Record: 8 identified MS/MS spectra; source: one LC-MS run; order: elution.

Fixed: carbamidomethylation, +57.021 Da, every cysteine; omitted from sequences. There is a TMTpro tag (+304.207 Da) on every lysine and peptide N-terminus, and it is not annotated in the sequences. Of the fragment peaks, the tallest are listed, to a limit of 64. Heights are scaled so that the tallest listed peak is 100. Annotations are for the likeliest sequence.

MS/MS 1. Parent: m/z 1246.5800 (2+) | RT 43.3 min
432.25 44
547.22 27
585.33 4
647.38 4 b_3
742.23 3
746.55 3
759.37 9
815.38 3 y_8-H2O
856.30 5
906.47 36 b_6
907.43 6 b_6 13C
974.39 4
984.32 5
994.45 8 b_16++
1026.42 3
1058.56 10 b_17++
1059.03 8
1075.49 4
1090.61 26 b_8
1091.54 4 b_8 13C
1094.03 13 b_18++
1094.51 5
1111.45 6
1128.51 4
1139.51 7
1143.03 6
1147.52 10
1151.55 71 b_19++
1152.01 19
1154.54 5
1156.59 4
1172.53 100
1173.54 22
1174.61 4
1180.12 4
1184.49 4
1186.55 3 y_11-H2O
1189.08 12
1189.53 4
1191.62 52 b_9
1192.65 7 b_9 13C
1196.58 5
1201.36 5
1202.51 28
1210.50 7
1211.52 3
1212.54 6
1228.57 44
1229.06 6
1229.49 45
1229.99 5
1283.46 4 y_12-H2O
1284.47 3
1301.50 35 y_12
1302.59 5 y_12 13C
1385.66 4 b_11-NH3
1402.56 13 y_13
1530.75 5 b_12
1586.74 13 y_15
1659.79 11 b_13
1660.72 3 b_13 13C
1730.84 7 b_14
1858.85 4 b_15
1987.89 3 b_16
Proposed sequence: RGESGDALTPNQEAQEQAN[Deamidated]GD
How sure: confident
Theoretical neutral mass: 2491.1384 Da | Bonds covered: 12 of 20 | Protein match: YfhD family protein (KY5_2519, A0A291Q7S3) | Measured neutral mass: 2491.145 Da

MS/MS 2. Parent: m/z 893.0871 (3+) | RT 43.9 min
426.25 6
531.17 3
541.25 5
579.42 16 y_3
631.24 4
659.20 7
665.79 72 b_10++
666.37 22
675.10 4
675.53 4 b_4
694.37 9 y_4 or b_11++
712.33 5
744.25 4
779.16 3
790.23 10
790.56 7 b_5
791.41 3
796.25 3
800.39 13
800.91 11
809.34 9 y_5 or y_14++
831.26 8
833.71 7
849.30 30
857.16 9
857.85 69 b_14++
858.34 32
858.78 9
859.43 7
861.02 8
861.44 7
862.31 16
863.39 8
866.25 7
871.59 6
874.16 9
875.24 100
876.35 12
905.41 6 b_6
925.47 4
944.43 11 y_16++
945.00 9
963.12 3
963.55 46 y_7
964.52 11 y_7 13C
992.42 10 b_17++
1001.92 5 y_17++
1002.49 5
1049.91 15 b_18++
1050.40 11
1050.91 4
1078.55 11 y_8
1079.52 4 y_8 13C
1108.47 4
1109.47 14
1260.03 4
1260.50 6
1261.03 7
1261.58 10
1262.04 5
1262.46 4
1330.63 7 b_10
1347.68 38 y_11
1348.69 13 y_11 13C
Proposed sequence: SAPDDDRPGDGPDN[Deamidated]GPDDGAK
How sure: confident
Theoretical neutral mass: 2676.2396 Da | Bonds covered: 8 of 20 | Protein match: Zn-dependent protease with chaperone function (KY5_2704, A0A291Q7X8) | Measured neutral mass: 2676.239 Da

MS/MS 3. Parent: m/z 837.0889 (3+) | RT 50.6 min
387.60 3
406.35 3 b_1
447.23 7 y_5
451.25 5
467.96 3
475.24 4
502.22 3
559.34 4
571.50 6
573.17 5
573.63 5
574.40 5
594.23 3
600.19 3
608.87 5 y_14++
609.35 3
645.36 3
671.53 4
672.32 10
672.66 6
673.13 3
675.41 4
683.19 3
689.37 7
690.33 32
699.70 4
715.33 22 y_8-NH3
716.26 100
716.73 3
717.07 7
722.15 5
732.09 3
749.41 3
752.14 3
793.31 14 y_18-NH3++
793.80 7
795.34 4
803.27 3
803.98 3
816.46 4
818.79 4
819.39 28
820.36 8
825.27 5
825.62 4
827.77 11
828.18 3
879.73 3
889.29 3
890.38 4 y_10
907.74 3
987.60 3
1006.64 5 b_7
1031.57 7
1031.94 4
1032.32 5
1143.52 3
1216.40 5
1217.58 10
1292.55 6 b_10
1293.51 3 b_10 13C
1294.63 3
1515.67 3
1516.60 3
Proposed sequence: TGTDEVVSAQPASAGTDAVSAGGR isolated at M+1
How sure: fairly confident
Theoretical neutral mass: 2507.2424 Da | Bonds covered: 5 of 23 | Protein match: Uncharacterized protein (KY5_6637c, A0A291QJN8) | Measured neutral mass: 2508.245 Da (M+1 peak)

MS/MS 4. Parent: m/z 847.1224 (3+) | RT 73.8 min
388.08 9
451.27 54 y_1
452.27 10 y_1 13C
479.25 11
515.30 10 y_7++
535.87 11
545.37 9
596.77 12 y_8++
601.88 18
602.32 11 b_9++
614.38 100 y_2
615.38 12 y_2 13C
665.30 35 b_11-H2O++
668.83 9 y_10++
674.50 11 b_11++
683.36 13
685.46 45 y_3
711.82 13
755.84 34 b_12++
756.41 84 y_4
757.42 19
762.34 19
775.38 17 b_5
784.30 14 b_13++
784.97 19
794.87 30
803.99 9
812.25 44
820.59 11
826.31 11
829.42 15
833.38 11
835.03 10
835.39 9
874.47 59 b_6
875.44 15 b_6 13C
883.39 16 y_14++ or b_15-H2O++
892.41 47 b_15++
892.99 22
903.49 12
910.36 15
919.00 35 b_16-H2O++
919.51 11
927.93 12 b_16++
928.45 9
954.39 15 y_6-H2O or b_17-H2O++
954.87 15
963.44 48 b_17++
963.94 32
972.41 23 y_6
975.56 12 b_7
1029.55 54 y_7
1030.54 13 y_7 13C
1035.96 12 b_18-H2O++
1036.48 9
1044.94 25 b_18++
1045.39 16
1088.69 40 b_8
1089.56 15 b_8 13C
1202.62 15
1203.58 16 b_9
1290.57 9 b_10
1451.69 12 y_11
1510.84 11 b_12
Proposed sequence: AQTGLVTLDSGYGN[Deamidated]TAAYK
How sure: fairly confident
Theoretical neutral mass: 2538.3463 Da | Bonds covered: 13 of 18 | Measured neutral mass: 2538.345 Da

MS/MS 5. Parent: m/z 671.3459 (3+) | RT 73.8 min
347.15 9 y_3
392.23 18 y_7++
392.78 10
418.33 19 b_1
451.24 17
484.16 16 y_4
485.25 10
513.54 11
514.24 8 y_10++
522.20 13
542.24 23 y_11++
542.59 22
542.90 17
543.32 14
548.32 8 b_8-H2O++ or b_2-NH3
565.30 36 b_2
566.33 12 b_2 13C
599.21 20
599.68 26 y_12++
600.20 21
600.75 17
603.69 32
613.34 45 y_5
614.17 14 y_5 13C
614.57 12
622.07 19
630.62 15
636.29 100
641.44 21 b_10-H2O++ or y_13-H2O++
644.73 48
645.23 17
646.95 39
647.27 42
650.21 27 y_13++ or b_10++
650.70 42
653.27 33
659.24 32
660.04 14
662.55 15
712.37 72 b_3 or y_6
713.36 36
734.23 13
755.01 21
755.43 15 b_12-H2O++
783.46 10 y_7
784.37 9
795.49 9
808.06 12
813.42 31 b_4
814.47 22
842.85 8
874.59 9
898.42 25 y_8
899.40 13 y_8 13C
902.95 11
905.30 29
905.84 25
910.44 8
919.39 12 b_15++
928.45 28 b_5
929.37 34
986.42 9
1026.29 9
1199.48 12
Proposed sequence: IFFTN[Deamidated]GGADAVEHATR isolated at M+1
How sure: fairly confident
Theoretical neutral mass: 2010.0131 Da | Bonds covered: 11 of 15 | Protein match: Adenosylmethionine-8-amino-7-oxononanoate aminotransferase (KY5_4278, A0A291QCQ7) | Measured neutral mass: 2011.016 Da (M+1 peak)

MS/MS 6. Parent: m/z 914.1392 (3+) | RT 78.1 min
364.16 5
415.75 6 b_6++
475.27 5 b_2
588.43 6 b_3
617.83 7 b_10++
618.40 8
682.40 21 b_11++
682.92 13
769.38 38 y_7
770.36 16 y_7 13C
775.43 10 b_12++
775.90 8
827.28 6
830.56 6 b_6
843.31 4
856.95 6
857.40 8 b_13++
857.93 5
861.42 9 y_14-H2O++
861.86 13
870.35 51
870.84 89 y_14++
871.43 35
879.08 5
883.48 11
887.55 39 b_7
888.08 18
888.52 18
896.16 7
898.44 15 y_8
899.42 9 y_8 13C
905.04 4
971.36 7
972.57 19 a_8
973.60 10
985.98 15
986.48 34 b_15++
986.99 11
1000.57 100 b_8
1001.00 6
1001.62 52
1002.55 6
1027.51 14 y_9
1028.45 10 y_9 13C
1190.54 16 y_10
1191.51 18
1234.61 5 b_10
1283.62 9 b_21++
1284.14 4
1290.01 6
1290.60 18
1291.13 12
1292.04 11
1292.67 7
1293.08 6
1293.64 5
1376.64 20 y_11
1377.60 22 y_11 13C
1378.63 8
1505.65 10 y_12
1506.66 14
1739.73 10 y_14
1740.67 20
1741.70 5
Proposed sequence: GLLGNAGIPHEWYEEPGGHFVR isolated at M+1
How sure: confident
Theoretical neutral mass: 2738.3890 Da | Bonds covered: 12 of 21 | Protein match: Acyl-CoA:diacylglycerol acyltransferase (KY5_0218c, A0A291Q153) | Measured neutral mass: 2739.396 Da (M+1 peak)

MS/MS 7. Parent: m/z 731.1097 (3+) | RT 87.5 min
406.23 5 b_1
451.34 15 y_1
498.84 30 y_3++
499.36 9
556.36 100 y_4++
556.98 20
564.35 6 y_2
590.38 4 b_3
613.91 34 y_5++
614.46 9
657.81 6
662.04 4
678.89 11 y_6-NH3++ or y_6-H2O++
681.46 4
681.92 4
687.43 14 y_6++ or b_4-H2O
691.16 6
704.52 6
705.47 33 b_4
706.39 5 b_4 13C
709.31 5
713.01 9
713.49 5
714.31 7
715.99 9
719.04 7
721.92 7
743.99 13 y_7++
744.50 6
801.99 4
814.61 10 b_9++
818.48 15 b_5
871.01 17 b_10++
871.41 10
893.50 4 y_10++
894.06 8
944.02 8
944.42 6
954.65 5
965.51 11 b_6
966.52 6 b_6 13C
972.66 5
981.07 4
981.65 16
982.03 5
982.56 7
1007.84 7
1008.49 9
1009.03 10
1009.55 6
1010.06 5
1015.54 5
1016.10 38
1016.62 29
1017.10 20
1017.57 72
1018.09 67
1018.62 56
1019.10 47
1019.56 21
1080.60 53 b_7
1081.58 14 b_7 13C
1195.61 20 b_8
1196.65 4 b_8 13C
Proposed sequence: TLADIFN[Deamidated]DKIK
How sure: confident
Theoretical neutral mass: 2190.3082 Da | Bonds covered: 9 of 10 | Protein match: Phosphate-binding protein (KY5_3809, A0A291QBG6) | Measured neutral mass: 2190.307 Da

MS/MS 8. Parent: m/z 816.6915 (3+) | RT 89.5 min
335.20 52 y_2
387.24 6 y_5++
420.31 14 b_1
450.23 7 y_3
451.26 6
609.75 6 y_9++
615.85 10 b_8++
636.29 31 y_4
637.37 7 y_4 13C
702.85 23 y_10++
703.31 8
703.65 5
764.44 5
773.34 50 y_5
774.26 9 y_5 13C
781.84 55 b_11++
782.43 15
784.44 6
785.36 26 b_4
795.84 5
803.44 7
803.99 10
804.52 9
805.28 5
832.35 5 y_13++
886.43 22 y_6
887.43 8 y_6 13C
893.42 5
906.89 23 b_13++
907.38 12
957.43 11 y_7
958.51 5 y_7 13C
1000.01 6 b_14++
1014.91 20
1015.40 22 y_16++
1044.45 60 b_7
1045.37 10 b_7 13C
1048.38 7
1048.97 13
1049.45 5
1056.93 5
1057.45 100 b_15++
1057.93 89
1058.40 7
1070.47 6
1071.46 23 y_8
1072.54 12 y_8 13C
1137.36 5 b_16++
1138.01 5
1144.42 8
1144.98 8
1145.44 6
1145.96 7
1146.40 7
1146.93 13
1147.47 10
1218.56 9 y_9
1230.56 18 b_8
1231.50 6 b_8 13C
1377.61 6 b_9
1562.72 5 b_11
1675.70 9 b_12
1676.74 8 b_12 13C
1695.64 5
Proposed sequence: N[Deamidated]SYDSGDWFNALHWDCR
How sure: confident
Theoretical neutral mass: 2447.0561 Da | Bonds covered: 12 of 16 | Protein match: Neopullulanase / Maltodextrin glucosidase (KY5_2221c, A0A291Q692) | Measured neutral mass: 2447.053 Da

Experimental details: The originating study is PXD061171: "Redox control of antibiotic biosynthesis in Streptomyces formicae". The sample material stems from Streptomyces formicae. The sample: material: whole-cell biomass; medium: SFM agar; time: 5 days growth. Proteolysis: trypsin. The mass spectrometer used was Orbitrap Eclipse, with CID as the fragmentation method. MS2 resolution: low (0.5 m/z tolerance).